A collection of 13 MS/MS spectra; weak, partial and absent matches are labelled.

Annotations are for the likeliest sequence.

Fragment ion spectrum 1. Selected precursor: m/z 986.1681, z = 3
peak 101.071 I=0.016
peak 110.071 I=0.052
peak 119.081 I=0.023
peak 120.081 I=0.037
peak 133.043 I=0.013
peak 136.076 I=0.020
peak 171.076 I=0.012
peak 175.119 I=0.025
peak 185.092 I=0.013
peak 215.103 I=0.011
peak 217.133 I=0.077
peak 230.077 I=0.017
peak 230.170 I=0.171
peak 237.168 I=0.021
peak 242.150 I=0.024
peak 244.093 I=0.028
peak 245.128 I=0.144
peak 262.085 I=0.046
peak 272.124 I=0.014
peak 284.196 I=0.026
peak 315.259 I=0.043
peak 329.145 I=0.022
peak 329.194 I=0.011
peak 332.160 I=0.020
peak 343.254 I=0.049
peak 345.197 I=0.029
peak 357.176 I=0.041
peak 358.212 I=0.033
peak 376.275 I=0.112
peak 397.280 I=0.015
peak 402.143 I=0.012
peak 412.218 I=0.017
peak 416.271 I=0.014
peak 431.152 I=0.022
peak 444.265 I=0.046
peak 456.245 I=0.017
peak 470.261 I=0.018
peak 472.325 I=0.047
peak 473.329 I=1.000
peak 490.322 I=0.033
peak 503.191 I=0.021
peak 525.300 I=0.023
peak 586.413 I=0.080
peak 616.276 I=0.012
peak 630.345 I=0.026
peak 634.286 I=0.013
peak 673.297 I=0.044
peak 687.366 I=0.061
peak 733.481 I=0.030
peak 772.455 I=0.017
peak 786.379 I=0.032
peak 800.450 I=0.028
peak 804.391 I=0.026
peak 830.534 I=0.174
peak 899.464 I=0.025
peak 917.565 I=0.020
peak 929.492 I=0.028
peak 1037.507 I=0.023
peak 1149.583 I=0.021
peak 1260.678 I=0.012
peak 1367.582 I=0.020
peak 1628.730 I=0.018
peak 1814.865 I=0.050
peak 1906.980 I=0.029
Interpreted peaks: none made
Best match: no peptide assigned

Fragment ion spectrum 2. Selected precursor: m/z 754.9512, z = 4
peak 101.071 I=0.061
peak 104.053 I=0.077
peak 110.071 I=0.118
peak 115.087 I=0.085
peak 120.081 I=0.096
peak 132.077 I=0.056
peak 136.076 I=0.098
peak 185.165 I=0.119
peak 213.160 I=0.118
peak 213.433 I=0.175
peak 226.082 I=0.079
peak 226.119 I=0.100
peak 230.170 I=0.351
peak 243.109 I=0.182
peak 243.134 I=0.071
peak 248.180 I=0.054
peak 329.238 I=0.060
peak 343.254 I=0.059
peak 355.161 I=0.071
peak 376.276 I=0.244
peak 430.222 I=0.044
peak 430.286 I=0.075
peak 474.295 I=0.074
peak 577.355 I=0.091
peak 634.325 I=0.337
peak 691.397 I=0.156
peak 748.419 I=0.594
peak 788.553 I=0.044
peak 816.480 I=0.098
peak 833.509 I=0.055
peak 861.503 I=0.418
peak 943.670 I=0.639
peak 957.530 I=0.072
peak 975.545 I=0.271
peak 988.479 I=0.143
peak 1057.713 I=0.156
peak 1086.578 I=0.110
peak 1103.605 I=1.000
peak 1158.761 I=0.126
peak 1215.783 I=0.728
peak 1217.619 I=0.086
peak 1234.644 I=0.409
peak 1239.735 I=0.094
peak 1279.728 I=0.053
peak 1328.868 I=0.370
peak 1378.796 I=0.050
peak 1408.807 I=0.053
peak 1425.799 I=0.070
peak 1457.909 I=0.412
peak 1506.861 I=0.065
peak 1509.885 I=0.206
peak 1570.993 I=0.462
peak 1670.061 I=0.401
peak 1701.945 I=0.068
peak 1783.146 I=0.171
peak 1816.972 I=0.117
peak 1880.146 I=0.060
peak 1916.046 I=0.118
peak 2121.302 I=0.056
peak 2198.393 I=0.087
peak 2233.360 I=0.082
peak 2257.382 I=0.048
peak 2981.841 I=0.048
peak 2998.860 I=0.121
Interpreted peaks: 376.28 y1; 1570.99 y10; 1670.06 y11; 1783.15 y12; 110.07 imm(H); 136.08 imm(Y); 230.17 whole tag
Best match: [+229.1629]-YENELSLRLVTSTRAHAK[+229.1629]IK[+229.1629] [0.50]; alternatively something else [0.50]

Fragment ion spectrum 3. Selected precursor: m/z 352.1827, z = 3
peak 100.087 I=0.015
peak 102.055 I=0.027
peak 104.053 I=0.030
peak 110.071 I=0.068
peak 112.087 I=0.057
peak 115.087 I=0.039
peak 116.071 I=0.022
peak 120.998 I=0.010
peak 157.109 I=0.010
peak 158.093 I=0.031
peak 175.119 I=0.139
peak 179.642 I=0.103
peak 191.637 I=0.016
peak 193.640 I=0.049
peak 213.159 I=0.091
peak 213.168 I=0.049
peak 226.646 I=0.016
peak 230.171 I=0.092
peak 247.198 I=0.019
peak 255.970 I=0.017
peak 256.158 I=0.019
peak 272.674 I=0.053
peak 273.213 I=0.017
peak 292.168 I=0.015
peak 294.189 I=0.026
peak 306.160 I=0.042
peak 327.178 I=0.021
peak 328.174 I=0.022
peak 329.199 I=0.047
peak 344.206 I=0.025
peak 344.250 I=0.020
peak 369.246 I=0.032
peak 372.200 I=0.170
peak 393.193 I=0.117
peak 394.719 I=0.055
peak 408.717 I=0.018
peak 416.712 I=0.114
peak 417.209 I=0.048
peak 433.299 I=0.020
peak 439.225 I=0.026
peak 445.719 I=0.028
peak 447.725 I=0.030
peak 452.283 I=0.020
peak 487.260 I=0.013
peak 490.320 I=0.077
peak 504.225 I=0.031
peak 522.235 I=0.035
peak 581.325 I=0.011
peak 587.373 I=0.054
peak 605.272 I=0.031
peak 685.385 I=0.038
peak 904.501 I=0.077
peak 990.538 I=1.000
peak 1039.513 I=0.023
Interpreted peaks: none made
Best match: none found

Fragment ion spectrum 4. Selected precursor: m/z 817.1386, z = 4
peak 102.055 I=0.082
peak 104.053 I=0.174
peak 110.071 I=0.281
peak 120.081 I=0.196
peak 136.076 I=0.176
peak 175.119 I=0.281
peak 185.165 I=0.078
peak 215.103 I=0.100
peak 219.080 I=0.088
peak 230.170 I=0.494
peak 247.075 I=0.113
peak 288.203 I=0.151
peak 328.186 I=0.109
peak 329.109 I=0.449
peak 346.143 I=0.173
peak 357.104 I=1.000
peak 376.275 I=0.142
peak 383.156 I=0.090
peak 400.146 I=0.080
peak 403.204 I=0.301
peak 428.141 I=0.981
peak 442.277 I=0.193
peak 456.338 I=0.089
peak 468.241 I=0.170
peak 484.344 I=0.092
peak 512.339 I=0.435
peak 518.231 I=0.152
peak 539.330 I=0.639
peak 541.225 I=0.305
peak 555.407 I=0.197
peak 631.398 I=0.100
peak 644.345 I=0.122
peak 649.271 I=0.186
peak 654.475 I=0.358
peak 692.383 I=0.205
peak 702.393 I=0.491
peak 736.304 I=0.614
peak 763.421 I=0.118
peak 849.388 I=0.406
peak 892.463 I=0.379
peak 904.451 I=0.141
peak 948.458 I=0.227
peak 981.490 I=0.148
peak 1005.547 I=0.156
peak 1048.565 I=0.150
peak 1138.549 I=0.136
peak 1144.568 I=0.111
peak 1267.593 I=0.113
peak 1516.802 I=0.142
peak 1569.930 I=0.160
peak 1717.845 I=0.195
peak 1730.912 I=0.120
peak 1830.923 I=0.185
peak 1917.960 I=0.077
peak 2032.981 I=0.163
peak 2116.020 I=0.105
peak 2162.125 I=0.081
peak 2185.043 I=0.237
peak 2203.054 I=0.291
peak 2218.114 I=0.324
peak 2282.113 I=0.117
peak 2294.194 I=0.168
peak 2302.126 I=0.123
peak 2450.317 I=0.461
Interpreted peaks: none made
Best match: not identified

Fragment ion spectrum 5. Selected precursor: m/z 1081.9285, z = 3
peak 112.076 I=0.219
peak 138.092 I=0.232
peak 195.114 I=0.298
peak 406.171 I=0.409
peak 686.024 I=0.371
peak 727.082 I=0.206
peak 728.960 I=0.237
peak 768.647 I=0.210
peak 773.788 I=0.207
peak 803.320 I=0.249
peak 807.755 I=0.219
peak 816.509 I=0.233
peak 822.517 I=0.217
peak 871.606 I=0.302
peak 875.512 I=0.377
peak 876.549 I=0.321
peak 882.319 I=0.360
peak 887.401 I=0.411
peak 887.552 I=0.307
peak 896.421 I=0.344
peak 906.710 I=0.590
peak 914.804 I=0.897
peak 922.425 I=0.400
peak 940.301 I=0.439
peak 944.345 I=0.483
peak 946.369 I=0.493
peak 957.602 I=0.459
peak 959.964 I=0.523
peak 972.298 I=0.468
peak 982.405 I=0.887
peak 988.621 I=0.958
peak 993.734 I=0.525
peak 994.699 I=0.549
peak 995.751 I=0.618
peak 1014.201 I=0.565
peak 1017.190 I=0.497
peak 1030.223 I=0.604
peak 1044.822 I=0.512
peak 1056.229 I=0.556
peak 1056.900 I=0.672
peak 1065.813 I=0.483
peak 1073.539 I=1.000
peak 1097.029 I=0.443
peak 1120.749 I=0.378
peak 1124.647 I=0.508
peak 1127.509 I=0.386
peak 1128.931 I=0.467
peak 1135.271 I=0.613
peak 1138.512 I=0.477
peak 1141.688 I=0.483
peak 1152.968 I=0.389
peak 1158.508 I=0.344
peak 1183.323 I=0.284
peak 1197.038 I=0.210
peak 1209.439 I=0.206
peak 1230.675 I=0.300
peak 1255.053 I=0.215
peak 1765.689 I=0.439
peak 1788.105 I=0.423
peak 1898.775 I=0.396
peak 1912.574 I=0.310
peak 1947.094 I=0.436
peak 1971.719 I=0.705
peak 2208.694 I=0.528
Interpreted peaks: none made
Best match: unknown

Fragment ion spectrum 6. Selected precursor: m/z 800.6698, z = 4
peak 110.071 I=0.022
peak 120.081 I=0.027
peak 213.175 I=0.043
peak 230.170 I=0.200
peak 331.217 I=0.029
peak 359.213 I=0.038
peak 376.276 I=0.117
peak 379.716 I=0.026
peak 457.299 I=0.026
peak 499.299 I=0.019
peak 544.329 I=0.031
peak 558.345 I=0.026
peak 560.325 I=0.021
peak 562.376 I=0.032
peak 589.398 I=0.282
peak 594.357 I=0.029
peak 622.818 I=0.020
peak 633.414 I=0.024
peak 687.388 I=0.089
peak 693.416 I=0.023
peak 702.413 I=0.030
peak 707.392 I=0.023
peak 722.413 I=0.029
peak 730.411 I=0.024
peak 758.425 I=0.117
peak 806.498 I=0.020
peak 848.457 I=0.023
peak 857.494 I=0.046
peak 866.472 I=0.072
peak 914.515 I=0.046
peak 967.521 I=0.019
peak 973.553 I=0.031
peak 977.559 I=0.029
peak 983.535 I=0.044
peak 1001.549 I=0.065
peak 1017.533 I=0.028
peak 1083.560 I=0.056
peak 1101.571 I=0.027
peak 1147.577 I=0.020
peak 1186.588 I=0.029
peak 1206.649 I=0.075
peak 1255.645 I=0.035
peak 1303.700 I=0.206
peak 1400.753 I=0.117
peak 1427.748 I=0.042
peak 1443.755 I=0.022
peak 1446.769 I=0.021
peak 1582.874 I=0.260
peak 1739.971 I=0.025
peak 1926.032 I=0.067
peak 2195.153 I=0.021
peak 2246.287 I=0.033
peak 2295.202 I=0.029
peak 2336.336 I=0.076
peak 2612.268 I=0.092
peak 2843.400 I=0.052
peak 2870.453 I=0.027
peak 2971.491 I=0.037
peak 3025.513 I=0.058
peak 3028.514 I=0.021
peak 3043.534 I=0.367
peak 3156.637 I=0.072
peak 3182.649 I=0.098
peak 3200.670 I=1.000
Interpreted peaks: none made
Best match: not identified

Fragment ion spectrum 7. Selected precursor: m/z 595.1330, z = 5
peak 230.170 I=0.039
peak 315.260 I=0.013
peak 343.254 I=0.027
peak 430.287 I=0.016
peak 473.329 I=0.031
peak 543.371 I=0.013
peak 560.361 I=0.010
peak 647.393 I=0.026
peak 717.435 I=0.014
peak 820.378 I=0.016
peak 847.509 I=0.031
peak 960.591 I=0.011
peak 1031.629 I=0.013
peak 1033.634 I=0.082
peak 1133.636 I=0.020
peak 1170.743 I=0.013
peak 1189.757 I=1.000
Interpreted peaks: 647.39 y3; 847.51 y5; 960.59 y6; 1170.74 y8; 343.25 b1; 430.29 b2; 1133.64 b8; 315.26 a1; 230.17 whole tag
Best match: [+229.1629]-LSYQK[+42.0106]NAGFQEYTIPITVK[+229.1629]DR [0.90]
Modified residues: a TMT 6/10/11-plex tag on the N-terminus, acetylation on K5 and a TMT 6/10/11-plex tag on K19

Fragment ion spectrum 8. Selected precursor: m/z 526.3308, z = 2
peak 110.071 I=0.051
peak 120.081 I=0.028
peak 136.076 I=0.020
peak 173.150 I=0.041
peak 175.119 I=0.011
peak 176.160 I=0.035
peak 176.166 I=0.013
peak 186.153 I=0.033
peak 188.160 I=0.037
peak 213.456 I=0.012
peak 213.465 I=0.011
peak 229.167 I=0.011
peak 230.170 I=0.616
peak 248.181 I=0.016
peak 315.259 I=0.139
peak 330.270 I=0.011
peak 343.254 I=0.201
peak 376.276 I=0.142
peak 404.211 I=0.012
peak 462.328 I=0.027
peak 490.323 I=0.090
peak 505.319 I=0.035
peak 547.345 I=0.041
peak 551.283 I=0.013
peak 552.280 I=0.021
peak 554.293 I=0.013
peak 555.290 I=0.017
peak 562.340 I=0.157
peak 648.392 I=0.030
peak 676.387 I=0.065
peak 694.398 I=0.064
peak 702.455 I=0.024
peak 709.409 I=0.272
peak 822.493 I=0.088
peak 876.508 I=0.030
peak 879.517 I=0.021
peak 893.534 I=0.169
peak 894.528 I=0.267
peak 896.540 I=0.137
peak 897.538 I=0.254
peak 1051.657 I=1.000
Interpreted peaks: none made
Best match: no reliable match

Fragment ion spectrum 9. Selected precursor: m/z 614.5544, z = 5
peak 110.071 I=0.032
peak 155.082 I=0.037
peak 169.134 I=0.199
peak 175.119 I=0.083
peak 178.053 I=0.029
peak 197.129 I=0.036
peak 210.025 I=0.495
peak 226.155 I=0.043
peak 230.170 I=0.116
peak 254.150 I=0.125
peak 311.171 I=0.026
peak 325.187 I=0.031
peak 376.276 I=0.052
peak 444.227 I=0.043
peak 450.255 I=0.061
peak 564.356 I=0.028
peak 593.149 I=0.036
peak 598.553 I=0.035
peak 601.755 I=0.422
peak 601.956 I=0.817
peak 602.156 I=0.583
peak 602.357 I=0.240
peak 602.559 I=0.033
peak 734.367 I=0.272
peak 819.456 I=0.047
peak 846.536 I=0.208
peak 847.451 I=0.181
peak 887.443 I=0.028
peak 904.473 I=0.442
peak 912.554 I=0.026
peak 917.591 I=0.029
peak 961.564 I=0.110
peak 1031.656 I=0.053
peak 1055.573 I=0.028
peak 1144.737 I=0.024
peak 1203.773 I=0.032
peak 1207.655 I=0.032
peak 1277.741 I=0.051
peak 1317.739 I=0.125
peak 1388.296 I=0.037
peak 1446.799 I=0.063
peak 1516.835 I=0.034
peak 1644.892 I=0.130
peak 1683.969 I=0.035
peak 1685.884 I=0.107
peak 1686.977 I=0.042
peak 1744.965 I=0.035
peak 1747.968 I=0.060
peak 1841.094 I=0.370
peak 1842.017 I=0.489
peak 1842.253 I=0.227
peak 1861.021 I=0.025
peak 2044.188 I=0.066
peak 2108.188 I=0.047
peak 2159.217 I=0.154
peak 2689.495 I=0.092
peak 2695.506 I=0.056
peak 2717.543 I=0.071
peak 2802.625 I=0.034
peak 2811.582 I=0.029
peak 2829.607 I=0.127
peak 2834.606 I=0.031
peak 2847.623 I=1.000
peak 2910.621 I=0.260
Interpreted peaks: 175.12 y1; 846.54 y5; 961.56 y6; 1031.66 b5; 1144.74 b6; 2108.19 b12; 1861.02 y12-CH4SO; 564.36 b6-NH3++; 2044.19 b12-CH4SO; 2159.22 b13-CH4SO; 2717.54 b16-CH4SO; 601.76 parent-CH4SO^5; 230.17 whole tag; 601.96 parent-CH4SO^5 M+1; 602.16 parent-CH4SO^5 M+2; 602.36 parent-CH4SO^5 M+3
Best match: [+229.1629]-TTIK[+229.1629]EISM[+15.9949]QK[+229.1629]EDDSK[+229.1629]NLR [0.90]
Modified residues: a TMT 6/10/11-plex tag on the N-terminus, a TMT 6/10/11-plex tag on K4, oxidation on M8, a TMT 6/10/11-plex tag on K10 and a TMT 6/10/11-plex tag on K15

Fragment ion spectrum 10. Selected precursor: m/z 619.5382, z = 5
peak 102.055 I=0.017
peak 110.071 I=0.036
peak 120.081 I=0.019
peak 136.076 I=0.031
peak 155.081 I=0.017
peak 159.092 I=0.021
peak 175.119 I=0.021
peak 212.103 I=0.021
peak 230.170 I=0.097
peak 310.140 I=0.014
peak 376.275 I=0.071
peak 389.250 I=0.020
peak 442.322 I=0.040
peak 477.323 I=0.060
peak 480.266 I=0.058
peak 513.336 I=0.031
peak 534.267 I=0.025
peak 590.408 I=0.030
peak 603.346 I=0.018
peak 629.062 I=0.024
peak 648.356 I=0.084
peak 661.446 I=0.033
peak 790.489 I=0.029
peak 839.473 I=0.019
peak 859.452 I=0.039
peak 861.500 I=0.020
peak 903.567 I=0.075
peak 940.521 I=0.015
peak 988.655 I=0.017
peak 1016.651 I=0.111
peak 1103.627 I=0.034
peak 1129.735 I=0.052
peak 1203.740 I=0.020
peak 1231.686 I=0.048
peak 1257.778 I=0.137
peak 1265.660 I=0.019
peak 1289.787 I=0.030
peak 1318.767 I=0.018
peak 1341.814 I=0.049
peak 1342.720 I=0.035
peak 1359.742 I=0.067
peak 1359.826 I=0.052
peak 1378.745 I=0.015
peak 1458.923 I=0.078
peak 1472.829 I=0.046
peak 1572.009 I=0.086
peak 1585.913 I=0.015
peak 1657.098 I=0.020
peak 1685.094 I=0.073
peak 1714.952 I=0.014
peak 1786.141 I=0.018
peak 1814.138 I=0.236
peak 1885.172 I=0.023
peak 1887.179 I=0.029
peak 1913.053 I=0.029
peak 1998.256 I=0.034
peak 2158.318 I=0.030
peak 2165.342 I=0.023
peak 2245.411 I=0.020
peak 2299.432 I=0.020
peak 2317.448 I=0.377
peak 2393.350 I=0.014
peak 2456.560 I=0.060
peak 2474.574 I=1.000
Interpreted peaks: 175.12 y1; 861.50 y5; 1103.63 y7; 1231.69 y8; 1359.74 y9; 1472.83 y10; 1585.91 y11; 1714.95 y12; 1913.05 y14; 480.27 b2; 648.36 b4; 859.45 b7; 1342.72 y9-NH3; 102.06 imm(E); 136.08 imm(Y); 230.17 whole tag
Best match: [+229.1629]-YSPAPGGPPGAPTELLQQLEAEEK[+229.1629]R [0.90]
Modified residues: a TMT 6/10/11-plex tag on the N-terminus and a TMT 6/10/11-plex tag on K24

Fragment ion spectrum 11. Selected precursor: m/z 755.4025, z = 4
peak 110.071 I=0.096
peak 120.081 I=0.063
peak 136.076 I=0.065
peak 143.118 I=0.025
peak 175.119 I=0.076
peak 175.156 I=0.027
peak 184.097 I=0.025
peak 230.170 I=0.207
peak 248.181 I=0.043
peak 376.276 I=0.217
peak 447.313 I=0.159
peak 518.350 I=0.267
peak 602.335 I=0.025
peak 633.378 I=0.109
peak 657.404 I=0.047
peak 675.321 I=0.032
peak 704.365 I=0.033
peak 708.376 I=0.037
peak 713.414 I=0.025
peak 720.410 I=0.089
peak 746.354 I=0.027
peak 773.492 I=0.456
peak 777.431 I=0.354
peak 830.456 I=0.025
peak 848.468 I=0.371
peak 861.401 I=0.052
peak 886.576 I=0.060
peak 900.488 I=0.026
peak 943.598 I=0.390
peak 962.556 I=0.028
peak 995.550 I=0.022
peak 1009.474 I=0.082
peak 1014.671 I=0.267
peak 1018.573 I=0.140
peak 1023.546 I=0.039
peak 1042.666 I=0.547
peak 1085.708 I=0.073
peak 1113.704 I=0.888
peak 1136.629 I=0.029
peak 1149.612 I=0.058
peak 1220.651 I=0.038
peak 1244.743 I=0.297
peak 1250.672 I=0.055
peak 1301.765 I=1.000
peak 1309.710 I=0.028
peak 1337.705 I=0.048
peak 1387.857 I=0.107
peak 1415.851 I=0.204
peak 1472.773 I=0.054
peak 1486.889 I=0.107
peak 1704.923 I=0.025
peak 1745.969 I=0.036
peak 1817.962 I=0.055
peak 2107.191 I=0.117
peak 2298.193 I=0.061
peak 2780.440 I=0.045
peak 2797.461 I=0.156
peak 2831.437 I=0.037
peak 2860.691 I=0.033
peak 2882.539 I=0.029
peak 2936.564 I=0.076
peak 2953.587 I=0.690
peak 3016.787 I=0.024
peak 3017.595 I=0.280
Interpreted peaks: 175.12 y1; 657.40 y6; 900.49 y8; 713.41 b4; 1023.55 b6; 1136.63 b7; 1250.67 b8; 1337.71 b9; 1704.92 y13-CH4SO; 2298.19 b15-CH4SO; 995.55 a6; 1309.71 a9; 120.08 imm(F); 136.08 imm(Y); 230.17 whole tag
Best match: [+229.1629]-TRPEFYLNSYM[+15.9949]NK[+229.1629]QDVVNAVR [0.90]
Modified residues: a TMT 6/10/11-plex tag on the N-terminus, oxidation on M11 and a TMT 6/10/11-plex tag on K13

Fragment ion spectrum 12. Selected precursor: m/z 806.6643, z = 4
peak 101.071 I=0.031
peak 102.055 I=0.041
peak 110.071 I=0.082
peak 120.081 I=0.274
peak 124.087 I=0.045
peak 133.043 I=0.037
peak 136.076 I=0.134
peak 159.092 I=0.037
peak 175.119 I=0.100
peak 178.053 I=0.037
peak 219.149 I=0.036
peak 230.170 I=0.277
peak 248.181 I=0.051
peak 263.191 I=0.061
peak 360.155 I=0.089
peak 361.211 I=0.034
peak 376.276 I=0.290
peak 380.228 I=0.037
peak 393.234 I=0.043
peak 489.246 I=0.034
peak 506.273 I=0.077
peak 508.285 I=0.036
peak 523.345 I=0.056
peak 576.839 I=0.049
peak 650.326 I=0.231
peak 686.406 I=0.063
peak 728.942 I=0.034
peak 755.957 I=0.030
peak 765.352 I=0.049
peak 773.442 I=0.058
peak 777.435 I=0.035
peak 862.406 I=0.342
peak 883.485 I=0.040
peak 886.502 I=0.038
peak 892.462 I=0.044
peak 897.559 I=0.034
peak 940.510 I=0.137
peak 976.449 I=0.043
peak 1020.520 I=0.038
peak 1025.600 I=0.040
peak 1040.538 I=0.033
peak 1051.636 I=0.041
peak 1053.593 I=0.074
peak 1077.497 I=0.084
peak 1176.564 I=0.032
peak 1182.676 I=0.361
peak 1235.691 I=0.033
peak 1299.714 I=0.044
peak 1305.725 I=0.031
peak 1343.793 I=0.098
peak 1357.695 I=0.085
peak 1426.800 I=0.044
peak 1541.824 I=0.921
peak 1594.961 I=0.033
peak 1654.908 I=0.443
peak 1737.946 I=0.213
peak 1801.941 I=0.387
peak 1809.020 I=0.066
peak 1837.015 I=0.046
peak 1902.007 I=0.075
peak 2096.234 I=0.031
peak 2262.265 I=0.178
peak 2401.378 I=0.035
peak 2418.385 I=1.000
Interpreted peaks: 175.12 y1; 506.27 y4; 650.33 y6; 765.35 y7; 862.41 y8; 976.45 y9; 1077.50 y10; 1176.56 y11; 393.23 b1; 897.56 b3; 1051.64 b5; 1182.68 b6; 1426.80 b8; 1541.82 b9; 1654.91 b10; 1801.94 b11; 489.25 y4-NH3; 1737.95 b11-CH4SO; 892.46 b11-H2O++; 1837.02 b12-CH4SO; 360.16 internal PFD; 120.08 imm(F); 136.08 imm(Y); 230.17 whole tag
Best match: [+229.1629]-YFK[+229.1629]PGMPFDLM[+15.9949]VFVTNPDGSPAYR [0.99]
Modified residues: a TMT 6/10/11-plex tag on the N-terminus, a TMT 6/10/11-plex tag on K3 and oxidation on M11

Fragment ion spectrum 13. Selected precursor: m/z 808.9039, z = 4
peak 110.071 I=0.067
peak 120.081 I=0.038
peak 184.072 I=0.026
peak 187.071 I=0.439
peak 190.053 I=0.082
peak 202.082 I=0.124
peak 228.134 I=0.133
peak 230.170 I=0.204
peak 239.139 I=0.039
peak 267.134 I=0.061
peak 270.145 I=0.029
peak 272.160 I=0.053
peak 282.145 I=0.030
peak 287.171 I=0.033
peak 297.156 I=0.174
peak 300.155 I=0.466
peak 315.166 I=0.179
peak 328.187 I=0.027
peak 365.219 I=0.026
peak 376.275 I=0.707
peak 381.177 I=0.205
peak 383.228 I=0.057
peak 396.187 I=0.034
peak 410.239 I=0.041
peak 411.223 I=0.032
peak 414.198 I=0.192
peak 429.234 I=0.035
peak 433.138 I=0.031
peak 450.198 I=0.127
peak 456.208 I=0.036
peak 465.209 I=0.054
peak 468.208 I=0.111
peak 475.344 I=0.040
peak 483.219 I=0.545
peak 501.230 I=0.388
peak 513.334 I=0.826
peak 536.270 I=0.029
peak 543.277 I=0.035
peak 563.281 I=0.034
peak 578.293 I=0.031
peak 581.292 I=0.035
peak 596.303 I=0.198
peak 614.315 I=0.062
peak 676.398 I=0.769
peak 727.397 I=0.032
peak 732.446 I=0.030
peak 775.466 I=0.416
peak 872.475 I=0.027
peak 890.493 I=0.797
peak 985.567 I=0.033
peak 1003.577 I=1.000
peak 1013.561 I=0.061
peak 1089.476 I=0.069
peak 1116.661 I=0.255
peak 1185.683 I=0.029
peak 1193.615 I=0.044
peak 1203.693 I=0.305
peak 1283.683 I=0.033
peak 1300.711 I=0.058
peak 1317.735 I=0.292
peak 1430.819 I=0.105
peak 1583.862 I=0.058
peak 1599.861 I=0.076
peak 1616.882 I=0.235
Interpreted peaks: 376.28 y1; 475.34 y2; 732.45 y4; 190.05 b1; 433.14 b4; 120.08 imm(F); 230.17 whole tag
Best match: [+42.0106]-M[+15.9949]EGGFGSDFGGSGSGK[+229.1629]LDPGLIM[+15.9949]EQVK[+229.1629] [0.60]; alternatively something else [0.40]

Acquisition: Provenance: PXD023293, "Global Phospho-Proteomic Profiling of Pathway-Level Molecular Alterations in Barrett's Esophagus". Taxon: Homo sapiens. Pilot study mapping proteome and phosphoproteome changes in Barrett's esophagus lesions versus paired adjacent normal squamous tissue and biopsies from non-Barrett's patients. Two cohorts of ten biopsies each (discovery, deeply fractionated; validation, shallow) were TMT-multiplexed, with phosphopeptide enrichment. Proteins were proteolysed with trypsin. Instrument of acquisition: Q Exactive HF-X. Fragment m/z values are singly charged equivalents where a charge could be assigned, and as recorded otherwise.